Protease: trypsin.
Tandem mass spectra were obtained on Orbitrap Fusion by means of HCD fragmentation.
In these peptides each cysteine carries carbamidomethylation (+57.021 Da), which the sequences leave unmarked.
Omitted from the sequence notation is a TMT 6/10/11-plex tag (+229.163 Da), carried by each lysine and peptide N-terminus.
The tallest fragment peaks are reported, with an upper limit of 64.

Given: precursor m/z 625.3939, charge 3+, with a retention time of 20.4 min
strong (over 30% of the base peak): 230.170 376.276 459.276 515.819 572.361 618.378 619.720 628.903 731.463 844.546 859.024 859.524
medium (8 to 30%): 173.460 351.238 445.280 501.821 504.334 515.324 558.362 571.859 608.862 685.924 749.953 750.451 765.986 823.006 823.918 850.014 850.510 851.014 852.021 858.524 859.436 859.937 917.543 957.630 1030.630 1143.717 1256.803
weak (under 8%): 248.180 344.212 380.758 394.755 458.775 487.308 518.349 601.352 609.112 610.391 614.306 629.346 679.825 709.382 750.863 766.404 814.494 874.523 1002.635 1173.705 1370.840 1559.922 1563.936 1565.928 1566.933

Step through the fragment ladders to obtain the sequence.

Neutral mass 1873.160 Da (precursor m/z 625.3939, 3+).

y-ion ladder, read starting at the C-terminus, from H2O plus a proton (19.018):
y1 376.276: +357.258 = K(+229.16)
y2 504.334: +128.058 = Q
y3 618.378: +114.044 = N
y4 731.463: +113.085 = L/I
y5 844.546: +113.083 = L/I
y6 957.630: +113.084 = L/I
y8 1173.705: +216.075 = tentatively D + T, or E + S, order unknown
Step from the last y ion to MH+: 700.46 = tentatively K(+229.16) + N, after taking off the terminal +229.16, order unknown

Beginning at a proton (1.007), read the b ions from the N-terminus:
b1 344.212: +343.205 = N with the terminal +229.16
b ion 917.543: +573.331 = a gap, not read here
b ion 1030.630: +113.087 = L/I
b ion 1143.717: +113.087 = L/I
b ion 1256.803: +113.086 = L/I
b ion 1370.840: +114.037 = N
Delta mass, final b ion to full peptide (MH+ minus water): 485.32 = tentatively K(+229.16) + Q, order unknown

Given the precursor mass, the b ion at 344.212 and the y ion at 1173.705 break bonds that are 357.26 apart: K(+229.16)

Together the steps give NK[gap 216.075]LLLNQK, with each open stretch written as its mass. L is written for L/I.

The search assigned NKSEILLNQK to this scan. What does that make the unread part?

Gap 216.075 -> SE (216.075)
The peptide's calculated mass is 1873.161 Da.

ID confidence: near certain
Peak labels:
  230.170 cleaved tag
  344.212 b1
  351.238 b2++
  376.276 y1
  394.755 b3++
  459.276 b4++
  487.308 y2-NH3
  504.334 y2
  515.819 b5++
  572.361 b6++
  601.352 y3-NH3
  618.378 y3
  619.720 precursor-NH3+++
  628.903 b7++
  685.924 b8++
  731.463 y4
  749.953 b9++
  750.451 b9++ isotope
  765.986 y9++
  844.546 y5
  917.543 b4
  957.630 y6
  1002.635 a5
  1030.630 b5
  1143.717 b6
  1173.705 y8
  1256.803 b7
  1370.840 b8